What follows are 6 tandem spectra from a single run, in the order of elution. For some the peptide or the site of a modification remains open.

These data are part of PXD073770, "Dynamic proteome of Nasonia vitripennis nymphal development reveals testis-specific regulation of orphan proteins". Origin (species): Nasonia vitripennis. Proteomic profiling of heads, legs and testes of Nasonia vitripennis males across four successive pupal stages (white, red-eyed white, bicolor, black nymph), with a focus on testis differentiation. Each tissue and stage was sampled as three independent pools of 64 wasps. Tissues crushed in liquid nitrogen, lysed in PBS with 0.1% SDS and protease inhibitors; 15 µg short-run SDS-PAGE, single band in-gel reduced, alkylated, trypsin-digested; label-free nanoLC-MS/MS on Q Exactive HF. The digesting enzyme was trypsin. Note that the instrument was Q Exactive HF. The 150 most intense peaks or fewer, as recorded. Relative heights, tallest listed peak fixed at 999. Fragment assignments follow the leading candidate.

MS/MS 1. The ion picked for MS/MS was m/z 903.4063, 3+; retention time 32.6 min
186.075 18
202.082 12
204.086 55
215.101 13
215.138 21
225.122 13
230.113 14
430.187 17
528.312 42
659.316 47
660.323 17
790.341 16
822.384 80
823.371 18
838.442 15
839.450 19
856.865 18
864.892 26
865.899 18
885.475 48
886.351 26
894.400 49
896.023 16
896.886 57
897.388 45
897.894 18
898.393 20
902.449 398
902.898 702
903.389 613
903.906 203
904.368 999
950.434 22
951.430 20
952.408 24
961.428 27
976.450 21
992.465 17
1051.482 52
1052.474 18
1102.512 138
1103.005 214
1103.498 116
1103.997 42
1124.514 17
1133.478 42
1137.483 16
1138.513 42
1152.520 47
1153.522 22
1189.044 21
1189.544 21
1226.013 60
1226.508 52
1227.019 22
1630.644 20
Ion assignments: y6 (659.316); y7 (822.384); y8 (950.434); y9 (1051.482); y10 (1152.520); y15^2 (896.886); y21^2 (1226.013); y15-CH4SO^2 (864.892); y16-NH3^2 (952.408); y6 13C (660.323); y15^2 13C (897.388); y15^2 13C2 (897.894); y15^2 13C3 (898.393); y8 13C (951.430); y10 13C (1153.522); y21^2 13C (1226.508); y21^2 13C2 (1227.019)
Top hit: GVVDATNEQPM(+15.99)HC(+57.02)VTTQYGQNGQR picked at isotope +2
Chance of being right: 80%
Close rivals: GVVDATN(+0.98)EQPM(+15.99)HC(+57.02)VTTQYGQNGQR picked at isotope +1, probability 5%
Taxon: Nasonia vitripennis; Neutral mass: 2707.197 Da (M+2 peak)

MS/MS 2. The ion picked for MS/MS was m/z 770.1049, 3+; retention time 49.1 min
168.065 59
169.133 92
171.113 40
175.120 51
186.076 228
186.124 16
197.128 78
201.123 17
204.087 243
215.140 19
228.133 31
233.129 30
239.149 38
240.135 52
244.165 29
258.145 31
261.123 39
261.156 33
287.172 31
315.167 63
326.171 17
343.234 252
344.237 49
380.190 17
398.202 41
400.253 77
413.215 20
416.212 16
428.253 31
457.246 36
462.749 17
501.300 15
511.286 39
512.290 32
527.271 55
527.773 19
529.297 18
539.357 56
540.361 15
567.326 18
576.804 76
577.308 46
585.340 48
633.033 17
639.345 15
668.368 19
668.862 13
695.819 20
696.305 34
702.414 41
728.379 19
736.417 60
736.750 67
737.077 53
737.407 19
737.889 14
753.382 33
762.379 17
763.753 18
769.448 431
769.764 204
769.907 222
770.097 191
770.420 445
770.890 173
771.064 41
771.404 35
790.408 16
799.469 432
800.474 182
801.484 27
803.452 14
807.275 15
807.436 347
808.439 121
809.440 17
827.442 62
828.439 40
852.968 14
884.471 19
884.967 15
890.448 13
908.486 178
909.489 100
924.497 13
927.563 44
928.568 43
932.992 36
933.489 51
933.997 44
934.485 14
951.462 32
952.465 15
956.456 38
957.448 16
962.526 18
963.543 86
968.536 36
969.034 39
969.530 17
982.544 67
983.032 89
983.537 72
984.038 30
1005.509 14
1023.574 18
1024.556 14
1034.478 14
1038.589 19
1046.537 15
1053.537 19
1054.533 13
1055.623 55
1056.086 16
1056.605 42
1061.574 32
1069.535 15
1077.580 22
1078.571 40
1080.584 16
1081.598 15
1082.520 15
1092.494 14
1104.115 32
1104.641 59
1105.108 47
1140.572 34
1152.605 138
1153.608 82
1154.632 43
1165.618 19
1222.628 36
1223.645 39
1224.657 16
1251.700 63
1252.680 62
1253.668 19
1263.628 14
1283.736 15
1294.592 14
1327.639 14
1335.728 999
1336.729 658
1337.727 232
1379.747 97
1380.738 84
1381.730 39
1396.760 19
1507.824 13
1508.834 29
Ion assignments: y3 (343.234); y5 (539.357); y6 (702.414); y7 (799.469); y8 (927.563); y9 (1055.623); y11 (1283.736); y19^2 (1104.115); y19^3 (736.417); b2 (197.128); b5 (567.326); b7 (827.442); b8 (924.497); b8^2 (462.749); b9 (1023.574); b10 (1152.605); b10^2 (576.804); b12 (1379.747); b13 (1507.824); b15^2 (884.471); b16^2 (932.992); b17^2 (982.544); b19^2 (1080.584); y9-NH3 (1038.589); a2 (169.133); p-NH3^3 (763.753); int(PVE) (326.171); int(PYPV) (457.246); y3 13C (344.237); y5 13C (540.361); b10^2 13C (577.308); y19^3 13C (736.750); y7 13C (800.474); y7 13C2 (801.484); b7 13C (828.439); b15^2 13C (884.967); y8 13C (928.568); b16^2 13C (933.489); b16^2 13C2 (933.997); b10 13C (1153.608); b13 13C (1508.834)
Top hit: VPVDRPYPVEVQKPYPVPVK picked at isotope +2
Chance of being right: 99%
Chemical formula: C110H172N26O28; Taxon: Nasonia vitripennis; Neutral mass: 2307.293 Da (M+2 peak); Stretches of unproven order: V3-R5, P6-Y7, P18-V19

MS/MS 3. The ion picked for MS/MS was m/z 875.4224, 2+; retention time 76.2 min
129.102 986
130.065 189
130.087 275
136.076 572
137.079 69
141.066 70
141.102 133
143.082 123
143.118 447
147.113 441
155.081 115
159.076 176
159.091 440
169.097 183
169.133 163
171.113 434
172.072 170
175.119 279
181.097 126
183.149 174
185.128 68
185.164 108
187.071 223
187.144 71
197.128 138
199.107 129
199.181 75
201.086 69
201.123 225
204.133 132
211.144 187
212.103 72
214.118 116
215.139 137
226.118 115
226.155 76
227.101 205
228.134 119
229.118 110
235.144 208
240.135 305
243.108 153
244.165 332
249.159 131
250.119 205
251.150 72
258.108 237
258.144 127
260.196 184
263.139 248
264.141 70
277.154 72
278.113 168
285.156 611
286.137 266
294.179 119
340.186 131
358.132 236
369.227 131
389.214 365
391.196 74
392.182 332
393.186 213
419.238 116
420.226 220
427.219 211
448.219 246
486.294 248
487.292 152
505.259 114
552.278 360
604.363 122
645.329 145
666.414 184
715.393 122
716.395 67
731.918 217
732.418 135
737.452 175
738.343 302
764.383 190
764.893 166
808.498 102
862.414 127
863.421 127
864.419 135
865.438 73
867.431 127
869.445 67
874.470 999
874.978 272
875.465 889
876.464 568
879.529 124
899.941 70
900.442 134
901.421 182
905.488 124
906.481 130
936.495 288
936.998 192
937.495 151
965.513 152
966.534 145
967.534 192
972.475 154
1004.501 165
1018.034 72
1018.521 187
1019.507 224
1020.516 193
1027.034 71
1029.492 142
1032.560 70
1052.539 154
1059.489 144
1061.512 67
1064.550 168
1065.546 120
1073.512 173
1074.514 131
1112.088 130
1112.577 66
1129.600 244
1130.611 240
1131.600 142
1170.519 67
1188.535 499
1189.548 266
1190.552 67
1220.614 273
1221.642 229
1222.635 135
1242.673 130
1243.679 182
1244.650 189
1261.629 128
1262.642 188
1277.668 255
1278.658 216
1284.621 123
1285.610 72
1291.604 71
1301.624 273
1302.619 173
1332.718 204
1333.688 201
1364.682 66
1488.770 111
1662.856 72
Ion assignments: y1 (147.113); y2 (204.133); y4 (389.214); y5 (552.278); y7 (901.421); y9 (1073.512); y10 (1188.535); y11 (1301.624); b2 (171.113); b3 (285.156); b4 (448.219); y1-H2O (129.102); y1-NH3 (130.087); y10-H2O (1170.519); a2 (143.118); a4 (420.226); int(GQG) (243.108); int(INY) (391.196); int(YID) (392.182); Imm-Y (136.076); Imm-W (159.091); Imm-Y 13C (137.079); y9 13C (1074.514); y10 13C (1189.548); y10 13C2 (1190.552); y11 13C (1302.619)
Top hit: GINYIDTAYWYGQGK picked at isotope +1
Chance of being right: 99%
Chemical formula: C82H113N19O24; Taxon: Nasonia vitripennis; Neutral mass: 1748.830 Da (M+1 peak); Stretches of unproven order: G1-I2, T7-A8, Y9-W10, G12-Q13

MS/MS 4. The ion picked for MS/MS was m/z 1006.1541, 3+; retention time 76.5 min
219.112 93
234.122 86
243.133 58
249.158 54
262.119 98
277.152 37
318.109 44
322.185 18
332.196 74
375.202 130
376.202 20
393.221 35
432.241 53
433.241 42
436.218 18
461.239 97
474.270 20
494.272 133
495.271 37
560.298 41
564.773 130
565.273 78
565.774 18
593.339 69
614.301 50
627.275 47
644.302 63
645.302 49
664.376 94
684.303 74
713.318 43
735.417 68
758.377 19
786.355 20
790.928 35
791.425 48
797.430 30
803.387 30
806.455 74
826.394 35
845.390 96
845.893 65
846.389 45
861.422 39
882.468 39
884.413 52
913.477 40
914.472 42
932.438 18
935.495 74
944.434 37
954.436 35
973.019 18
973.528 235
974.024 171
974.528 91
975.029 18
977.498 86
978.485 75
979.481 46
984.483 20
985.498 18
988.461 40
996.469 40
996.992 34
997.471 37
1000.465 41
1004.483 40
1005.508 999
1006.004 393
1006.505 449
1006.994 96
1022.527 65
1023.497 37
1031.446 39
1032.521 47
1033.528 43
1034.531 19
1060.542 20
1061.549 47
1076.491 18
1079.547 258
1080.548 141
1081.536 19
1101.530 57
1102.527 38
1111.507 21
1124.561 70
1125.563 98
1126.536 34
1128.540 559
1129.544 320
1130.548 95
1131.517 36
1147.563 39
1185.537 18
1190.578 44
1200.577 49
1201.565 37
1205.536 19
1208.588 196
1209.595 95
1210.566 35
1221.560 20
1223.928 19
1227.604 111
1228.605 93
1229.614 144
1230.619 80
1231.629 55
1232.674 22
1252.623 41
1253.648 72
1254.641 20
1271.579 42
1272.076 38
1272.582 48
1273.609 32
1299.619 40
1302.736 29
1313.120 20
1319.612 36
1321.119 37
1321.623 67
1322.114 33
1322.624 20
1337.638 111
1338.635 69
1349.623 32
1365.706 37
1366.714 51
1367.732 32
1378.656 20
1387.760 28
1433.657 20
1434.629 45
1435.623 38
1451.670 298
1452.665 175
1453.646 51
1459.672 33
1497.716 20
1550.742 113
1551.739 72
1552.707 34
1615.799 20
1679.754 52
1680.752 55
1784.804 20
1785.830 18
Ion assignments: y5 (684.303); y7 (884.413); y9 (1128.540); y9^2 (564.773); y10 (1227.604); y10^2 (614.301); y13 (1497.716); y21^2 (1221.560); y23^2 (1321.623); b2 (262.119); b3 (375.202); b4 (474.270); b10 (1190.578); b11 (1319.612); y9-NH3 (1111.507); y10-NH3 (1210.566); y12-H2O (1365.706); y23-NH3^2 (1313.120); b18-H2O^2 (984.483); b20-H2O^2 (1101.530); a2 (234.122); p-NH3^3 (1000.465); b3 13C (376.202); y9^2 13C (565.273); y9^2 13C2 (565.774); y9 13C (1129.544); y9 13C2 (1130.548); y10 13C (1228.605); y23^2 13C (1322.114); y23^2 13C2 (1322.624); y12-H2O 13C (1366.714)
Top hit: NFIVTN(+0.98)WADKEAENGVVPFSIHEQDR
Chance of being right: 40%
Close rivals: NFIVTNWADKEAEN(+0.98)GVVPFSIHEQDR, probability 35%
Neutral mass: 3015.440 Da

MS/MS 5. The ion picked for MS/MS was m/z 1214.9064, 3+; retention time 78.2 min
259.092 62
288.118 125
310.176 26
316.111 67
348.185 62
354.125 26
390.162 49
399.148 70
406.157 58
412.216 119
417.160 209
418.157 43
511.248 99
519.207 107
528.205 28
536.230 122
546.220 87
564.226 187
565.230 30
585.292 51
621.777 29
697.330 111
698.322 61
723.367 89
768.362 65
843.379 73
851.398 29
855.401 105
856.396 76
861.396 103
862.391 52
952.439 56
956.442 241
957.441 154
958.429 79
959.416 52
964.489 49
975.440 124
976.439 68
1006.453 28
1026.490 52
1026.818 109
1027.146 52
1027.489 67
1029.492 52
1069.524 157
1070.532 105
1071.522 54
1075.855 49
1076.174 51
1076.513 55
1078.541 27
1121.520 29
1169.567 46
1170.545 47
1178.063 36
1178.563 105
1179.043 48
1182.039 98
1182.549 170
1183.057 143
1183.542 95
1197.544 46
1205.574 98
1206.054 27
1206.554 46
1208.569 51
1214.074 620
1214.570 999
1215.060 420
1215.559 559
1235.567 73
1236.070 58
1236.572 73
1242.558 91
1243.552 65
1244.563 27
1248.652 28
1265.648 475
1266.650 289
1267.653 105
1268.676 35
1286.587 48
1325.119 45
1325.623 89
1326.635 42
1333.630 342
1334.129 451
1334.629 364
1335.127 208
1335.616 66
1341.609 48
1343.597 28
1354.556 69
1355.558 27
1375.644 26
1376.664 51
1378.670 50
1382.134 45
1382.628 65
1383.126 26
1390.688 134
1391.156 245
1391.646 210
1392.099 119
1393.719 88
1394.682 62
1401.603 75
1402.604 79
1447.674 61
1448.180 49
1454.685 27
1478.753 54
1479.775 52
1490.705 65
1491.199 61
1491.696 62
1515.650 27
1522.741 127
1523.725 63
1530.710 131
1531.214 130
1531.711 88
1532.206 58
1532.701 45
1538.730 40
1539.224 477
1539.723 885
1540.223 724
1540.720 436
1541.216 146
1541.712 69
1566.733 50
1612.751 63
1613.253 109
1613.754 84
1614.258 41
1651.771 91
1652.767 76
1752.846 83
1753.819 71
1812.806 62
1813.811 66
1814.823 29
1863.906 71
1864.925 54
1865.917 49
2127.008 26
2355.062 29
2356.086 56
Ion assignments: y3 (348.185); y4 (511.248); y5 (697.330); y6 (768.362); y7 (855.401); y8 (956.442); y9 (1069.524); y11 (1265.648); y12 (1393.719); y13 (1522.741); y14 (1651.771); y15 (1752.846); y21^2 (1178.063); y22^2 (1235.567); y24^2 (1333.630); y27^2 (1490.705); y28^2 (1539.224); y29^2 (1612.751); b3 (288.118); b4 (417.160); b5 (564.226); b8 (861.396); b9 (975.440); b12 (1286.587); b14 (1515.650); y12-NH3 (1376.664); y16-NH3 (1863.906); y24-NH3^2 (1325.119); y25-NH3^2 (1382.134); y28-NH3^2 (1530.710); b4-H2O (399.148); b5-H2O (546.220); b8-H2O (843.379); a5 (536.230); p-NH3^3 (1208.569); int(EE) (259.092); int(GEE) (316.111); int(EEF) (406.157); int(PSLN) (412.216); b5 13C (565.230); b8 13C (862.391); y8 13C (957.441); b9 13C (976.439); y9 13C (1070.532); y21^2 13C (1178.563); y22^2 13C (1236.070); y22^2 13C2 (1236.572); y11 13C (1266.650); y11 13C2 (1267.653); y24-NH3^2 13C (1325.623); y24^2 13C (1334.129); y24^2 13C2 (1334.629); y24^2 13C3 (1335.127); y25-NH3^2 13C (1382.628); y25-NH3^2 13C2 (1383.126); y27^2 13C (1491.199); y27^2 13C2 (1491.696); y28-NH3^2 13C (1531.214); y28-NH3^2 13C2 (1531.711); y28-NH3^2 13C3 (1532.206); y28^2 13C (1539.723); y28^2 13C2 (1540.223); y28^2 13C3 (1540.720); y29^2 13C (1613.253); y29^2 13C2 (1613.754); y29^2 13C3 (1614.258); y14 13C (1652.767); y16-NH3 13C (1864.925); y16-NH3 13C2 (1865.917)
Top hit: TGEEFPSLNPVDNDASSKTEEQPVITSAWYSNK picked at isotope +2
Chance of being right: 99%
Chemical formula: C158H238N40O59; Neutral mass: 3641.697 Da (M+2 peak); Stretches of unproven order: T1-E3, S7-L8, P10-V11, N13-D14, A15-K18, P23-V24, S31-K33

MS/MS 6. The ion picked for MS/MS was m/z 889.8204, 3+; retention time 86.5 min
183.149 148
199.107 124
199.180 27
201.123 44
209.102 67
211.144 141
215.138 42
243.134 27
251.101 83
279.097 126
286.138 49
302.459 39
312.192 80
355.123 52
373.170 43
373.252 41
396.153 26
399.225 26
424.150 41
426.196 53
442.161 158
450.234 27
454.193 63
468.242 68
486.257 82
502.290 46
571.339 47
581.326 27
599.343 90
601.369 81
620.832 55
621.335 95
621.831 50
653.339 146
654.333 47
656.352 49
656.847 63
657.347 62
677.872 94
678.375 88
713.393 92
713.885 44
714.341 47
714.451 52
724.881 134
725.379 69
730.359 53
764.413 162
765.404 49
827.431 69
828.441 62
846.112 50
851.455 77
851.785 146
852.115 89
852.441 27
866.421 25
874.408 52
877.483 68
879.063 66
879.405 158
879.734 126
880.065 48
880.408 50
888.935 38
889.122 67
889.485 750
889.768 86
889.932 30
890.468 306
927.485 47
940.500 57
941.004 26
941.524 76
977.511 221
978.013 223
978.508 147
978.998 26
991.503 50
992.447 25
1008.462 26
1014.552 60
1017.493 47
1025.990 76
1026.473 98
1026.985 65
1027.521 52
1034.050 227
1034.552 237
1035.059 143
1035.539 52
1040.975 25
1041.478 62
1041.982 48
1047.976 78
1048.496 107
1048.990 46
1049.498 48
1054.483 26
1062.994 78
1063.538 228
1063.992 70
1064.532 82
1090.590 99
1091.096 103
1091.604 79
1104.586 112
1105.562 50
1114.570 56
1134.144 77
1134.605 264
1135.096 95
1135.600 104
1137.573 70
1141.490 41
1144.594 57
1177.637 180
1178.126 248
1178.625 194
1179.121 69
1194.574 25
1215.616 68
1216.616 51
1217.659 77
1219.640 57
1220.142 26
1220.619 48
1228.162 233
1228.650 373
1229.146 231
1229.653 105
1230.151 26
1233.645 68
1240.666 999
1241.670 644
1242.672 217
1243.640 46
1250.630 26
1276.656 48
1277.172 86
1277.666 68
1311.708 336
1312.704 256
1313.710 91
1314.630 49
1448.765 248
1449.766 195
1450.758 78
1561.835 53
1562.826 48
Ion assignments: y3 (373.252); y4 (502.290); y5 (601.369); y6 (714.451); y8 (1014.552); y10 (1240.666); y10^2 (620.832); y11 (1311.708); y11^2 (656.352); y12 (1448.765); y12^2 (724.881); y13 (1561.835); y16^2 (977.511); y17^2 (1034.050); y18^2 (1090.590); y20^2 (1177.637); y21^2 (1228.162); y22^2 (1276.656); y22^3 (851.455); b2 (211.144); b3 (312.192); b4 (399.225); b5 (486.257); b6 (599.343); b9 (941.524); b10 (1104.586); b11 (1217.659); b12^2 (677.872); b13^2 (713.393); y21-NH3^2 (1219.640); b5-H2O (468.242); b6-H2O (581.326); a2 (183.149); int(PT) (199.107); int(SL) (201.123); int(HA) (209.102); int(LT) (215.138); int(PTS) (286.138); int(PTSS) (373.170); y10^2 13C (621.335); y10^2 13C2 (621.831); b12^2 13C (678.375); y12^2 13C (725.379); y22^3 13C (851.785); y22^3 13C2 (852.115); y16^2 13C (978.013); y16^2 13C2 (978.508); y17^2 13C (1034.552); y17^2 13C2 (1035.059); y18^2 13C (1091.096); y18^2 13C2 (1091.604); y21-NH3^2 13C (1220.142); y10 13C (1241.670); y10 13C2 (1242.672); y11 13C (1312.704); y11 13C2 (1313.710); y12 13C (1449.766); y12 13C2 (1450.758); y13 13C (1562.826)
Top hit: LPTSSLLTQYIHAPENWLVEVVR picked at isotope +2
Chance of being right: 99%
Chemical formula: C123H193N31O35; Neutral mass: 2666.439 Da (M+2 peak); Stretches of unproven order: T8-Q9, P14-E15, N16-W17, V21-R23